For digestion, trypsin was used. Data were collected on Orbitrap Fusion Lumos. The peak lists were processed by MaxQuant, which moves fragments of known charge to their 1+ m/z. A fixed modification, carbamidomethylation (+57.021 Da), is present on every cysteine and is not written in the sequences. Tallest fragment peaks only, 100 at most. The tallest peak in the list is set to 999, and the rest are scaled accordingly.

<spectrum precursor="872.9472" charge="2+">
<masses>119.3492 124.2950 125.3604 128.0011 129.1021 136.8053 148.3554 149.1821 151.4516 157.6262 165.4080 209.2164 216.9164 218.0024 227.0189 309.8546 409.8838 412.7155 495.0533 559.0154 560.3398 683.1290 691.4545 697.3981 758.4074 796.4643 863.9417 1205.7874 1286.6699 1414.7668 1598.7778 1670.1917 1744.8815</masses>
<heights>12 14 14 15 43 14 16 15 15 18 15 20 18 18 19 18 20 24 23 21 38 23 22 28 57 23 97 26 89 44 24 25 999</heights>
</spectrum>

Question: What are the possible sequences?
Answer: NDTKEDVFVHQTAIK
Est. probability: 0.99

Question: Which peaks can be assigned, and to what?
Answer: {"y5": 560.3398, "y6": 697.3981, "y7": 796.4643, "y11": 1286.6699, "y12": 1414.7668, "y13^2": 758.4074, "b14": 1598.7778, "y1-18": 129.1021, "prec-18^2": 863.9417, "prec": 1744.8815}

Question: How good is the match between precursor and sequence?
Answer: Referenced to the computed m/z of 872.9469, the error is +0.4 ppm.